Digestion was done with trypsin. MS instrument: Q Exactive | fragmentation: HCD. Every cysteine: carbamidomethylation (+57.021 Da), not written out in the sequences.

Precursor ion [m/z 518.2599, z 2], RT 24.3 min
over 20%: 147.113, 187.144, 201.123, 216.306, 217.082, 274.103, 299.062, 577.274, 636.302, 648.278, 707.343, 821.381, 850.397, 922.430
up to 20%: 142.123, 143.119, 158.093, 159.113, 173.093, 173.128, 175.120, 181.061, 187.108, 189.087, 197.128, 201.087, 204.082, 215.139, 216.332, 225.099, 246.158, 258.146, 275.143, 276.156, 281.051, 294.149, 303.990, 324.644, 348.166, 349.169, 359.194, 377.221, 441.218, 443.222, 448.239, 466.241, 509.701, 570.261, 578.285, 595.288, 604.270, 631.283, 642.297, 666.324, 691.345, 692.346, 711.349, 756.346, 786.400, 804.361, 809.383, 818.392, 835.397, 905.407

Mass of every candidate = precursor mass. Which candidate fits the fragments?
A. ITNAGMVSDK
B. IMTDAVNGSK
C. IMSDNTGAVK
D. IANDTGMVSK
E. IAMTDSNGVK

Answer A: ITNAGMVSDK. Matched ions (b and y): 8 for A, 2 for B, 2 for C, 2 for D and 2 for E.

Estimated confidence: 99%
Fragment annotation:
* 147.113 = y_1+
* 349.169 = y_3+
* 448.239 = y_4+
* 636.302 = y_6+
* 707.343 = y_7+
* 821.381 = y_8+
* 922.430 = y_9+
* 215.139 = b_2+
* 804.361 = y_8-NH3+
* 905.407 = y_9-NH3+
* 197.128 = b_2-H2O+
* 187.144 = a_2+